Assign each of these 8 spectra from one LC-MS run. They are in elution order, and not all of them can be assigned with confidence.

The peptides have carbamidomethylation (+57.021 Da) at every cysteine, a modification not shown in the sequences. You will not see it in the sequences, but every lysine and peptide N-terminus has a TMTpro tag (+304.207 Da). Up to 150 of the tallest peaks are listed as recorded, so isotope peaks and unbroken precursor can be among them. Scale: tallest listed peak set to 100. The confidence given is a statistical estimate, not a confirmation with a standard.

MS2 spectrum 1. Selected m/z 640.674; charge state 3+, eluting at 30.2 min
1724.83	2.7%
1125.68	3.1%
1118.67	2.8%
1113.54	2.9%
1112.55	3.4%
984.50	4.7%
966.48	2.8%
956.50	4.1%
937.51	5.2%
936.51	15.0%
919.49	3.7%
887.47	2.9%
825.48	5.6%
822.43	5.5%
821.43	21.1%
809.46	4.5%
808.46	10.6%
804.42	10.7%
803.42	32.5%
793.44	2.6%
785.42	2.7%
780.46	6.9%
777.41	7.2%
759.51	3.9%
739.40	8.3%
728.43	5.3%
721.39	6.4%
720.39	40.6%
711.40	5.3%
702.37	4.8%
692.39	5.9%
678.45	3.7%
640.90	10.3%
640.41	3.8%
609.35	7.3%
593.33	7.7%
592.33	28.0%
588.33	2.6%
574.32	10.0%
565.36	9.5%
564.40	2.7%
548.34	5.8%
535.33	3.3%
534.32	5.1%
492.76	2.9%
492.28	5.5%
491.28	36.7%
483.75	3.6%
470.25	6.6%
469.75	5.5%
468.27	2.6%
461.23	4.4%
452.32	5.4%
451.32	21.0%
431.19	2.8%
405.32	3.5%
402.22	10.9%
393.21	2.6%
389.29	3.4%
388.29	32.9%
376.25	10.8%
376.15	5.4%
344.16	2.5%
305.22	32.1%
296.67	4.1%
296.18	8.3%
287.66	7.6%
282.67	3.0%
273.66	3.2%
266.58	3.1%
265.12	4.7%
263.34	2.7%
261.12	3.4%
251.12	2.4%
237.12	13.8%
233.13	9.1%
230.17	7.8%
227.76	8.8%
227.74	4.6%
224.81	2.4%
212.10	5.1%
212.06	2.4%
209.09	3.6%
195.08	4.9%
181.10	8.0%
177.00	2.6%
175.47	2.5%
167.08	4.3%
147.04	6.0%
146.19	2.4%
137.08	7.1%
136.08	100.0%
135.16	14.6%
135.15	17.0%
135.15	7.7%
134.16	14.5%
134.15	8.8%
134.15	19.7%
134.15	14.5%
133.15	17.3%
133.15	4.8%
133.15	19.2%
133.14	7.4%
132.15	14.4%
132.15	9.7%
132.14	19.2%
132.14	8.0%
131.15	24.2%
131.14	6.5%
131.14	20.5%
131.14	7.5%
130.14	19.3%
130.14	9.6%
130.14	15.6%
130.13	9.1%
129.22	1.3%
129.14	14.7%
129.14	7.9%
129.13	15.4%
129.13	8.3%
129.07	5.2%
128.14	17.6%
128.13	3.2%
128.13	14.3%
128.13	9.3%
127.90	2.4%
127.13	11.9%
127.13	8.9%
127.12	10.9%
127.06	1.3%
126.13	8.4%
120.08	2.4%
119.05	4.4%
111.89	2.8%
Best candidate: not identified

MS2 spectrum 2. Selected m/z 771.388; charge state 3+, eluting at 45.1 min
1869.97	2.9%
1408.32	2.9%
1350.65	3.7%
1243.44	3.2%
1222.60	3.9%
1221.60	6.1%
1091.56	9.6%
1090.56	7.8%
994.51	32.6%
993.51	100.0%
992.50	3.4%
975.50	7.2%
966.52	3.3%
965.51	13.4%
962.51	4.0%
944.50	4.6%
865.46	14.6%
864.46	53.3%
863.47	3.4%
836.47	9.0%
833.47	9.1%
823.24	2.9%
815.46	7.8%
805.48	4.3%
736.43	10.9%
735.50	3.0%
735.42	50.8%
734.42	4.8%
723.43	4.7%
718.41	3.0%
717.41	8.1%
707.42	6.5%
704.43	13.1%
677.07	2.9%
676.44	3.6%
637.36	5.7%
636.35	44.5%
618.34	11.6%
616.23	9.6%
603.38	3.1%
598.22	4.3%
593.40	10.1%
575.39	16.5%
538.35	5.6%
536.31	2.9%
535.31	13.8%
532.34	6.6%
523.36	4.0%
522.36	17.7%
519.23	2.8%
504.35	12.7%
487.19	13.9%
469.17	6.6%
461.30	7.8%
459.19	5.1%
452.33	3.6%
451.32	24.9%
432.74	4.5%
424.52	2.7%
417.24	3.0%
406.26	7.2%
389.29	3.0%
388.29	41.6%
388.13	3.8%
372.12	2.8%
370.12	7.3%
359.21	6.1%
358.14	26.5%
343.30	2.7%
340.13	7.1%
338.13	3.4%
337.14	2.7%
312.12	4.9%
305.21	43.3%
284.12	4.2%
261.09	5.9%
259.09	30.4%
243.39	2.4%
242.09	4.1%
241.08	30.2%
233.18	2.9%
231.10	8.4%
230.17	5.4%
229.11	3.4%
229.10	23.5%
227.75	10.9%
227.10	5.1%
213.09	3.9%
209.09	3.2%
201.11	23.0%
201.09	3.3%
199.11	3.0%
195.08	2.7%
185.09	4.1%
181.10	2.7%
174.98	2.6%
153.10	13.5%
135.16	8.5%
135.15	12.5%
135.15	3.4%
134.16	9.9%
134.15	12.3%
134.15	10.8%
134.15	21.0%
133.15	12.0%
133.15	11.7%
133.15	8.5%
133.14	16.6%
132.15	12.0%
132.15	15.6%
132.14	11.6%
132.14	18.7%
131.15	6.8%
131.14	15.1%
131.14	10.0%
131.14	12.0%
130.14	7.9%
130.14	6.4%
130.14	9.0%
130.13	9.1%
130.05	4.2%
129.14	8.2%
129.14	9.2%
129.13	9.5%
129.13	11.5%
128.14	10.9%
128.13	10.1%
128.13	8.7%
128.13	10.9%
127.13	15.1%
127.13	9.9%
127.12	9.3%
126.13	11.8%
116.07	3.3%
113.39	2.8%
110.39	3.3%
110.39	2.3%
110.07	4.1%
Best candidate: TETVEEPMEEEE(-18.01)AAK - 0.80 or TETVEEPMEEE(-18.01)EAAK - 0.10
The peaks do not settle the modification site.
Organism: Homo sapiens
Fragment annotation under the best match:
tag reporter: 126.13
tag reporter: 127.12
tag reporter: 127.13
tag reporter: 127.13
tag reporter: 128.13
tag reporter: 128.13
tag reporter: 128.13
tag reporter: 128.14
tag reporter: 129.13
tag reporter: 129.13
tag reporter: 129.14
tag reporter: 129.14
tag reporter: 130.13
tag reporter: 130.14
tag reporter: 130.14
tag reporter: 130.14
tag reporter: 131.14
tag reporter: 131.14
tag reporter: 131.14
tag reporter: 131.15
tag reporter: 132.14
tag reporter: 132.14
tag reporter: 132.15
tag reporter: 132.15
tag reporter: 133.14
tag reporter: 133.15
tag reporter: 133.15
tag reporter: 133.15
tag reporter: 134.15
tag reporter: 134.15
tag reporter: 134.15
tag reporter: 134.16
tag reporter: 135.15
tag reporter: 135.15
tag reporter: 135.16
internal EP-CO: 199.11
internal PM-CO: 201.11
internal EP-H2O: 209.09
internal EE(-18.01)-CO: 213.09
internal EP: 227.10
internal PM: 229.10
internal ET: 231.10
internal EE(-18.01): 241.08
internal EE(-18.01) M+1: 242.09
internal EE: 259.09
internal ME: 261.09
cleaved tag: 305.21
internal EE(-18.01)A: 312.12
internal EPM-H2O: 340.13
internal EPM: 358.14
internal EEE(-18.01): 370.12
internal EEE: 388.13
b1: 406.26
y5²⁺: 417.24
y1: 451.32
y1 M+1: 452.33
internal EEPM: 487.19
y2-H2O: 504.35
y2: 522.36
y2 M+1: 523.36
b2: 535.31
b2 M+1: 536.31
y3-H2O: 575.39
y3: 593.40
internal PMEEE: 616.23
b3-H2O: 618.34
b3: 636.35
b3 M+1: 637.36
y4: 704.43
a4: 707.42
b4-H2O: 717.41
b4-H2O M+1: 718.41
b4: 735.42
b4 M+1: 736.43
y5-H2O: 815.46
y5: 833.47
a5: 836.47
b5: 864.46
b5 M+1: 865.46
y6-H2O: 944.50
y6: 962.51
a6: 965.51
a6 M+1: 966.52
b6-H2O: 975.50
b6: 993.51
b6 M+1: 994.51
b7: 1090.56
y7: 1091.56
b8: 1221.60
b8 M+1: 1222.60
b9: 1350.65

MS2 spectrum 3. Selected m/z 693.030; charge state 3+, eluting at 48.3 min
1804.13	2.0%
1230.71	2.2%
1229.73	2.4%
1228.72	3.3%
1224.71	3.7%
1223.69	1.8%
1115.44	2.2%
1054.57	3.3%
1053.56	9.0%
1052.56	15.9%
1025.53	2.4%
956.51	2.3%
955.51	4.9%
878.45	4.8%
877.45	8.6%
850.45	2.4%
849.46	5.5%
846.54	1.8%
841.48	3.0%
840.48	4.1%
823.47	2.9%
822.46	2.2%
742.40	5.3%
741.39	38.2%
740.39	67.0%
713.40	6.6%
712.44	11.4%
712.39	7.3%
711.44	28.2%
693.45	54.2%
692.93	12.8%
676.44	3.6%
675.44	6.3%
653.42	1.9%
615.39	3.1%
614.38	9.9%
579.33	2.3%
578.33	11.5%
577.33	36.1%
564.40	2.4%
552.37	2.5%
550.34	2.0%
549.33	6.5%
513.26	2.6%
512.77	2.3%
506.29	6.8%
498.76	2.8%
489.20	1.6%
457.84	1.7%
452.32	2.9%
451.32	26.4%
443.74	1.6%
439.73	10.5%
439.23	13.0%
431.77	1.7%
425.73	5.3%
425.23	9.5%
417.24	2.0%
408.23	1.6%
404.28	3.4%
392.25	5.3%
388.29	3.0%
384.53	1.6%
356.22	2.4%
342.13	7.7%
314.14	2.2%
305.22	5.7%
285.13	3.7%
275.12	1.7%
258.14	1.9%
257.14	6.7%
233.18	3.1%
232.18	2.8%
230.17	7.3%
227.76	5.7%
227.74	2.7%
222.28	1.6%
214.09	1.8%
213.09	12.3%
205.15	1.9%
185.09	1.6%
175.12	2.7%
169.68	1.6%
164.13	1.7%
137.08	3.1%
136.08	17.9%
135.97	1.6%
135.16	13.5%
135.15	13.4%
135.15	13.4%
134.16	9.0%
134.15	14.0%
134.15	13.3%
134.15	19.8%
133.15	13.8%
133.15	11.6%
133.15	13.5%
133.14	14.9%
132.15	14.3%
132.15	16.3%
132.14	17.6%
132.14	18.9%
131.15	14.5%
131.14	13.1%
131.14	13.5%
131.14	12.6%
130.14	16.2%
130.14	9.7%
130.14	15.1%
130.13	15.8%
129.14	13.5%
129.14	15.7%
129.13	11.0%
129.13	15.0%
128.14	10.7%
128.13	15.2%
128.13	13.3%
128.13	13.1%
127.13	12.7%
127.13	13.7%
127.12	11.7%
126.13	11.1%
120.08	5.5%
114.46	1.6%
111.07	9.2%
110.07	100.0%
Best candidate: SNAYHFPDEPYK isolated at M+1 - 0.99
Modified residues: only the fixed ones
Elemental formula: C84[13C]14H140N18[15N]4O27
Intensity explained: 84%
Bond coverage: 11 of 11
Organism: Homo sapiens
Fragment annotation:
immonium H: 110.07
immonium H M+1: 111.07
immonium F: 120.08
tag reporter: 126.13
tag reporter: 127.12
tag reporter: 127.13
tag reporter: 127.13
tag reporter: 128.13
tag reporter: 128.13
tag reporter: 128.13
tag reporter: 128.14
tag reporter: 129.13
tag reporter: 129.13
tag reporter: 129.14
tag reporter: 129.14
tag reporter: 130.13
tag reporter: 130.14
tag reporter: 130.14
tag reporter: 130.14
tag reporter: 131.14
tag reporter: 131.14
tag reporter: 131.14
tag reporter: 131.15
tag reporter: 132.14
tag reporter: 132.14
tag reporter: 132.15
tag reporter: 132.15
tag reporter: 133.14
tag reporter: 133.15
tag reporter: 133.15
tag reporter: 133.15
tag reporter: 134.15
tag reporter: 134.15
tag reporter: 134.15
tag reporter: 134.16
tag reporter: 135.15
tag reporter: 135.15
tag reporter: 135.16
immonium Y: 136.08
immonium Y M+1: 137.08
internal PD-CO: 185.09
internal PD: 213.09
internal PD M+1: 214.09
internal HF-CO: 257.14
internal HF-CO M+1: 258.14
internal HF: 285.13
cleaved tag: 305.22
internal PDE: 342.13
y3²⁺: 356.22
b1: 392.25
b5²⁺: 439.23
b5²⁺ M+1: 439.73
y1: 451.32
y1 M+1: 452.32
internal FPDE: 489.20
b2: 506.29
b6²⁺: 512.77
b6²⁺ M+1: 513.26
a3: 549.33
a3 M+1: 550.34
b3: 577.33
b3 M+1: 578.33
b3 M+2: 579.33
y2: 614.38
y2 M+1: 615.39
y3: 711.44
y3 M+1: 712.44
b4: 740.39
b4 M+1: 741.39
b4 M+2: 742.40
y4-H2O: 822.46
y4-H2O M+1: 823.47
y4: 840.48
y4 M+1: 841.48
a5: 849.46
a5 M+1: 850.45
b5: 877.45
b5 M+1: 878.45
y5: 955.51
y5 M+1: 956.51
y6: 1052.56
y6 M+1: 1053.56
y6 M+2: 1054.57

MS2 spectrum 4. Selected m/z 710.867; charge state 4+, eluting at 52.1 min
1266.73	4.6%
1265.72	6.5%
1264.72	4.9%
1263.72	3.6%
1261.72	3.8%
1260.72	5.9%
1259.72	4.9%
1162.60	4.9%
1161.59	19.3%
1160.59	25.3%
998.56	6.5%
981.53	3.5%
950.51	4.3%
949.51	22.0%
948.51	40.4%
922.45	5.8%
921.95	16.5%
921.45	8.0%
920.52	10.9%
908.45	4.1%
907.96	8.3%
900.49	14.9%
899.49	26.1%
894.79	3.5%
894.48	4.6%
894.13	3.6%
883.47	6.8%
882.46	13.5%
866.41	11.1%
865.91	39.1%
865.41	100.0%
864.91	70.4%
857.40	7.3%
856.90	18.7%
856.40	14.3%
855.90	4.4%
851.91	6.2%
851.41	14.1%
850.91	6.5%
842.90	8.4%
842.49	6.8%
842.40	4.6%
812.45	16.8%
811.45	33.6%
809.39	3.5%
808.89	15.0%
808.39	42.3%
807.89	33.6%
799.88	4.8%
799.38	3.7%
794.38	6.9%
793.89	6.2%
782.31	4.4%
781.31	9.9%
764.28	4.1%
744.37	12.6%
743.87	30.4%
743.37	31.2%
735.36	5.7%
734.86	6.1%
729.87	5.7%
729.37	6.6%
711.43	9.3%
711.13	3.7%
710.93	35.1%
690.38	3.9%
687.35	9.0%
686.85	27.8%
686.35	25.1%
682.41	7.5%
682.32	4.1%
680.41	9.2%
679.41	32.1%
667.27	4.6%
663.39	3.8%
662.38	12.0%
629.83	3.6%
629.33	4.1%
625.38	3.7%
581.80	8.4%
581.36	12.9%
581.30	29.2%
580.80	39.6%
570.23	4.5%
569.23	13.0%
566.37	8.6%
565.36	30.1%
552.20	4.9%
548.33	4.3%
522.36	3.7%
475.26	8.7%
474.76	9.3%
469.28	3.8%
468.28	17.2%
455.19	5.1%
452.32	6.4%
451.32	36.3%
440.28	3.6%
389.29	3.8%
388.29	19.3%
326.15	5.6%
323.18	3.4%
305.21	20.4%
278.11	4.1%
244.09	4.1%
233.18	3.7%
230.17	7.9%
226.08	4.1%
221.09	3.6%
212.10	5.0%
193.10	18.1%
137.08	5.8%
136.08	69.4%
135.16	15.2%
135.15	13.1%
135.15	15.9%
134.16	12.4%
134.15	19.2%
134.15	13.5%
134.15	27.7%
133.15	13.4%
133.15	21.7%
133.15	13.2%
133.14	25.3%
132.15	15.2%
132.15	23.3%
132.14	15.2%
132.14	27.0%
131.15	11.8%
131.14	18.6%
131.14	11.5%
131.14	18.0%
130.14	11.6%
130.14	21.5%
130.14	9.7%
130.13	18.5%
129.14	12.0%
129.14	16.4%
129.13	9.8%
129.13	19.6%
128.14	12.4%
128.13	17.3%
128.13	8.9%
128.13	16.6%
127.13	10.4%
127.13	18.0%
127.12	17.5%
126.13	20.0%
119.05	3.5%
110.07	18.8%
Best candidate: YLTEHPDPNNENIVGYNNK isolated at M+1 - 0.85
Modified residues: only the fixed ones
Elemental formula: C113[13C]14H193N29[15N]4O40
Intensity explained: 88%
Bond coverage: 16 of 18
Organism: Homo sapiens
Fragment annotation:
immonium H: 110.07
tag reporter: 126.13
tag reporter: 127.12
tag reporter: 127.13
tag reporter: 127.13
tag reporter: 128.13
tag reporter: 128.13
tag reporter: 128.13
tag reporter: 128.14
tag reporter: 129.13
tag reporter: 129.13
tag reporter: 129.14
tag reporter: 129.14
tag reporter: 130.13
tag reporter: 130.14
tag reporter: 130.14
tag reporter: 130.14
tag reporter: 131.14
tag reporter: 131.14
tag reporter: 131.14
tag reporter: 131.15
tag reporter: 132.14
tag reporter: 132.14
tag reporter: 132.15
tag reporter: 132.15
tag reporter: 133.14
tag reporter: 133.15
tag reporter: 133.15
tag reporter: 133.15
tag reporter: 134.15
tag reporter: 134.15
tag reporter: 134.15
tag reporter: 134.16
tag reporter: 135.15
tag reporter: 135.15
tag reporter: 135.16
immonium Y: 136.08
immonium Y M+1: 137.08
internal GY-CO: 193.10
internal PN: 212.10
internal GY: 221.09
internal NE-H2O: 226.08
internal NE: 244.09
internal YN: 278.11
cleaved tag: 305.21
internal PNN: 326.15
a1: 440.28
y1: 451.32
y1 M+1: 452.32
internal PNNE: 455.19
b1: 468.28
b1 M+1: 469.28
b5²⁺: 474.76
b5²⁺ M+1: 475.26
y2-NH3: 548.33
y2: 565.36
y2 M+1: 566.37
internal PNNEN: 569.23
internal PNNEN M+1: 570.23
b7²⁺: 580.80
b7²⁺ M+1: 581.30
b2: 581.36
b7²⁺ M+2: 581.80
b8²⁺: 629.33
b8²⁺ M+1: 629.83
y3-NH3: 662.38
y3-NH3 M+1: 663.39
internal PDPNNE: 667.27
y3: 679.41
y3 M+1: 680.41
internal PNNENI: 682.32
b3: 682.41
b9²⁺: 686.35
b9²⁺ M+1: 686.85
b9²⁺ M+2: 687.35
b10-NH3²⁺: 734.86
b10-NH3²⁺ M+1: 735.36
b10²⁺: 743.37
b10²⁺ M+1: 743.87
b10²⁺ M+2: 744.37
b11-NH3²⁺: 799.38
b11-NH3²⁺ M+1: 799.88
b11²⁺: 807.89
b11²⁺ M+1: 808.39
b11²⁺ M+2: 808.89
b11²⁺ M+3: 809.39
b4: 811.45
b4 M+1: 812.45
b12-H2O²⁺: 855.90
b12-NH3²⁺: 856.40
b12-NH3²⁺ M+1: 856.90
b12-NH3²⁺ M+2: 857.40
b12²⁺: 864.91
b12²⁺ M+1: 865.41
b12²⁺ M+2: 865.91
b12²⁺ M+3: 866.41
y5-NH3: 882.46
y5-NH3 M+1: 883.47
y5: 899.49
y5 M+1: 900.49
a5: 920.52
b13²⁺: 921.45
b13²⁺ M+1: 921.95
b5: 948.51
b5 M+1: 949.51
b5 M+2: 950.51
y6-NH3: 981.53
y6: 998.56
b7: 1160.59
b7 M+1: 1161.59
b7 M+2: 1162.60

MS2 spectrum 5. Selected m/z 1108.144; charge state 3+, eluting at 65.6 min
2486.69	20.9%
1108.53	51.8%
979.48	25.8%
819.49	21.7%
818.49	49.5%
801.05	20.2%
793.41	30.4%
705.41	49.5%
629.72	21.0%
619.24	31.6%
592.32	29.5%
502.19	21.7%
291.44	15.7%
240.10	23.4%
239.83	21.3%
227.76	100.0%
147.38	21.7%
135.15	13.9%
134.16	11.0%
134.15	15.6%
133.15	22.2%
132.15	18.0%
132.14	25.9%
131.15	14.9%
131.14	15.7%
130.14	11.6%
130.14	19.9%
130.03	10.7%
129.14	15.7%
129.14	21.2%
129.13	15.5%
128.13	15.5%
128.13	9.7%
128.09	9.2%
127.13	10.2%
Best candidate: TGEILSESSM(+15.99)ENDDEATEVTDEPMEQD isolated at M+1 - 0.55
Fragment annotation:
tag reporter: 127.13
tag reporter: 128.13
tag reporter: 128.13
tag reporter: 129.13
tag reporter: 129.14
tag reporter: 129.14
tag reporter: 130.14
tag reporter: 130.14
tag reporter: 131.14
tag reporter: 131.15
tag reporter: 132.14
tag reporter: 132.15
tag reporter: 133.15
tag reporter: 134.15
tag reporter: 134.16
tag reporter: 135.15
b3: 592.32
y5: 619.24
b4: 705.41
b5: 818.49

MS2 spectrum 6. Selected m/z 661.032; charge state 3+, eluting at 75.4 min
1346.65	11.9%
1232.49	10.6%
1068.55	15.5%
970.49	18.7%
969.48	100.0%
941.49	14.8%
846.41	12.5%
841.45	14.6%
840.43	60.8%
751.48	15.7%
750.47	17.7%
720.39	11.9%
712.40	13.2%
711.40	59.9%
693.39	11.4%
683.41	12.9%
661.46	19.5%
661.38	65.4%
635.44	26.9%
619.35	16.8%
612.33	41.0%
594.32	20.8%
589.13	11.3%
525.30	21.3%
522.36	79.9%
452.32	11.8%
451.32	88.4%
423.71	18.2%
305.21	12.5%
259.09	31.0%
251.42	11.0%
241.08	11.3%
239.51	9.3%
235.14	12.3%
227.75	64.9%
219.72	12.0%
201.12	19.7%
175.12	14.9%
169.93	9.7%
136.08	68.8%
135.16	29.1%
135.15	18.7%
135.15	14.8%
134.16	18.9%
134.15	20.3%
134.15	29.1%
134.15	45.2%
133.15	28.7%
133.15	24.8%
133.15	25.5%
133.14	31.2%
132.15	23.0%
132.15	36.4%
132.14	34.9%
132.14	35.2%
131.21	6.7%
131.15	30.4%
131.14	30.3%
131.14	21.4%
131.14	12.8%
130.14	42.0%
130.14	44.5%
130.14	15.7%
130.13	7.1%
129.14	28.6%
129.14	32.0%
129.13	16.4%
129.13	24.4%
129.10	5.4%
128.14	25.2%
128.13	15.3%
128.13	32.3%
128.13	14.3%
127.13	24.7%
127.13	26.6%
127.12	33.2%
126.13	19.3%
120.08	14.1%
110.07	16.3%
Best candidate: GYSVEEVYDLAK - 0.99
Modified residues: only the fixed ones
Elemental formula: C78[13C]14H143N15[15N]4O28
Intensity explained: 82%
Bond coverage: 10 of 11
Organism: Homo sapiens
Fragment annotation:
tag reporter: 126.13
tag reporter: 127.12
tag reporter: 127.13
tag reporter: 127.13
tag reporter: 128.13
tag reporter: 128.13
tag reporter: 128.13
tag reporter: 128.14
tag reporter: 129.13
tag reporter: 129.13
tag reporter: 129.14
tag reporter: 129.14
tag reporter: 130.13
tag reporter: 130.14
tag reporter: 130.14
tag reporter: 130.14
tag reporter: 131.14
tag reporter: 131.14
tag reporter: 131.14
tag reporter: 131.15
tag reporter: 132.14
tag reporter: 132.14
tag reporter: 132.15
tag reporter: 132.15
tag reporter: 133.14
tag reporter: 133.15
tag reporter: 133.15
tag reporter: 133.15
tag reporter: 134.15
tag reporter: 134.15
tag reporter: 134.15
tag reporter: 134.16
tag reporter: 135.15
tag reporter: 135.15
tag reporter: 135.16
immonium Y: 136.08
internal EE-H2O: 241.08
internal EE: 259.09
cleaved tag: 305.21
y1: 451.32
y1 M+1: 452.32
y2: 522.36
b2: 525.30
b3-H2O: 594.32
b3: 612.33
y3: 635.44
a4: 683.41
b4-H2O: 693.39
b4: 711.40
b4 M+1: 712.40
y10-NH3²⁺: 720.39
y4: 750.47
y4 M+1: 751.48
b5: 840.43
a6: 941.49
b6: 969.48
b6 M+1: 970.49
b7: 1068.55
b9: 1346.65

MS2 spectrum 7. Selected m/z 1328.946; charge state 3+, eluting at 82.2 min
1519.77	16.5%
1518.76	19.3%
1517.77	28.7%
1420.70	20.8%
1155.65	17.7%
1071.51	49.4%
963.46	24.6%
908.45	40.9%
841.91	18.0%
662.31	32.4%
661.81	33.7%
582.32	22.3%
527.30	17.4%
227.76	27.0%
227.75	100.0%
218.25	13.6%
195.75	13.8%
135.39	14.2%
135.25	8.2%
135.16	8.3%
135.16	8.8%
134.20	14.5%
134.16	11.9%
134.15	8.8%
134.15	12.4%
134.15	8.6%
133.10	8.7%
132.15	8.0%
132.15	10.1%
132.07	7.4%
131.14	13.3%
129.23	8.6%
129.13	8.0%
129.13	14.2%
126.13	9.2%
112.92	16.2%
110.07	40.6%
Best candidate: GGYYYYHNLETQEGGWDEPPNFVQNSMQLSR isolated at M+1 - 0.55
Fragment annotation:
immonium H: 110.07
tag reporter: 126.13
tag reporter: 129.13
tag reporter: 129.13
tag reporter: 131.14
tag reporter: 132.15
tag reporter: 132.15
tag reporter: 134.15
tag reporter: 134.15
tag reporter: 134.15
tag reporter: 134.16
tag reporter: 135.16
tag reporter: 135.16
b3: 582.32
b8²⁺: 661.81
b8²⁺ M+1: 662.31
b5: 908.45
y8: 963.46
b6: 1071.51
y12: 1420.70
y13: 1517.77
y13 M+1: 1518.76
y13 M+2: 1519.77

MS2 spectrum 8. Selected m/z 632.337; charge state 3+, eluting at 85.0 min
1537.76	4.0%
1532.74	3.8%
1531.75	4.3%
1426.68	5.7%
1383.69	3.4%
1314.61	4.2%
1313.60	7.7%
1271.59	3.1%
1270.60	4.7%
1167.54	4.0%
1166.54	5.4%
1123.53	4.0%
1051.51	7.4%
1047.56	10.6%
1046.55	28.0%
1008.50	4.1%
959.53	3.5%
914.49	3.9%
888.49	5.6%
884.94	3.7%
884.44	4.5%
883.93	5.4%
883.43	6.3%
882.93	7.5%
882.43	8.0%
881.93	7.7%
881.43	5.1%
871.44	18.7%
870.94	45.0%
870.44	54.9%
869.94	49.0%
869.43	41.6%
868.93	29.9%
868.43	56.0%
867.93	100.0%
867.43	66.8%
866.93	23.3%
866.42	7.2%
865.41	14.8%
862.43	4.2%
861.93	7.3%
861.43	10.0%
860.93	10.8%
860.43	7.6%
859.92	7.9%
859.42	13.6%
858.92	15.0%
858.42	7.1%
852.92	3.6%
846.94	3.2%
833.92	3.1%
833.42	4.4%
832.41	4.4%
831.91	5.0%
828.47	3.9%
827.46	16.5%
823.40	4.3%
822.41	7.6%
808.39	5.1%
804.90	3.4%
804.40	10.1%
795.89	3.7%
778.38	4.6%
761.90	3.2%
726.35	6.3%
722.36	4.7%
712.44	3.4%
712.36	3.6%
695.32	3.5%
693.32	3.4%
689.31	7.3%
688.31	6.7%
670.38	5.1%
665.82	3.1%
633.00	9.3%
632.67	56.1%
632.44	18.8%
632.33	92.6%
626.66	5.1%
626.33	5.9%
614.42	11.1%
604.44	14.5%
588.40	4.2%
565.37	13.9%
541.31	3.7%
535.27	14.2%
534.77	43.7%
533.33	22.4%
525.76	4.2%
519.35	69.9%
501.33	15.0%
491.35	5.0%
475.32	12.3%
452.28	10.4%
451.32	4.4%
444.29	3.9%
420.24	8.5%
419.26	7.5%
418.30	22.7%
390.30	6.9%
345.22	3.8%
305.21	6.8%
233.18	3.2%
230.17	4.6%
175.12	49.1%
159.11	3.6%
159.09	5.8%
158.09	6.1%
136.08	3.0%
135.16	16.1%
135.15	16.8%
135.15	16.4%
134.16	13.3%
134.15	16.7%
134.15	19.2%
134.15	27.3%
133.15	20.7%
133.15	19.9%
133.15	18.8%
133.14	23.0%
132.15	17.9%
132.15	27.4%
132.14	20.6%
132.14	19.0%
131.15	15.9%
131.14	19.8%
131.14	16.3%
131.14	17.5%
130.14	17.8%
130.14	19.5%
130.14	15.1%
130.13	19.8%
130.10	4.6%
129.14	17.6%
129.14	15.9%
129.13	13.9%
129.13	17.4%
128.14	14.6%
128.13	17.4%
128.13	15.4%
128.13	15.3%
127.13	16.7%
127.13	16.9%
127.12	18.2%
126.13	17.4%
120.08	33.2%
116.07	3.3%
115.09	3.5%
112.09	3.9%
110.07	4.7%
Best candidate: FLFDSVSSQNVGLR with a sodium ion in place of a proton (+21.982 Da); the site is not settled - 0.90
Organism: Homo sapiens
Fragment annotation:
immonium R-NH3: 112.09
immonium F: 120.08
tag reporter: 126.13
tag reporter: 127.12
tag reporter: 127.13
tag reporter: 127.13
tag reporter: 128.13
tag reporter: 128.13
tag reporter: 128.13
tag reporter: 128.14
tag reporter: 129.13
tag reporter: 129.13
tag reporter: 129.14
tag reporter: 129.14
tag reporter: 130.13
tag reporter: 130.14
tag reporter: 130.14
tag reporter: 130.14
tag reporter: 131.14
tag reporter: 131.14
tag reporter: 131.14
tag reporter: 131.15
tag reporter: 132.14
tag reporter: 132.14
tag reporter: 132.15
tag reporter: 132.15
tag reporter: 133.14
tag reporter: 133.15
tag reporter: 133.15
tag reporter: 133.15
tag reporter: 134.15
tag reporter: 134.15
tag reporter: 134.15
tag reporter: 134.16
tag reporter: 135.15
tag reporter: 135.15
tag reporter: 135.16
y1-NH3: 158.09
y1: 175.12
cleaved tag: 305.21
y3: 345.22
y4: 444.29
b1: 452.28
y5-NH3: 541.31
b2: 565.37
parent-H2O³⁺: 626.33
parent-H2O³⁺ M+1: 626.66
parent³⁺: 632.33
parent³⁺ M+1: 632.67
parent³⁺ M+2: 633.00
y12²⁺: 665.82
b3: 712.44
y13²⁺: 722.36
y9: 959.53
y10: 1046.55
y10 M+1: 1047.56
y11-NH3: 1166.54
y11-NH3 M+1: 1167.54
y12-NH3: 1313.60
y12-NH3 M+1: 1314.61
y13-NH3: 1426.68

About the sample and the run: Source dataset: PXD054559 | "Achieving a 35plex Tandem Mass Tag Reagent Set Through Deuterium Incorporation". The sample analysed here came from Homo sapiens. Recorded for this sample: material: cells. enzyme=trypsin. For these spectra the fragmentation method was HCD.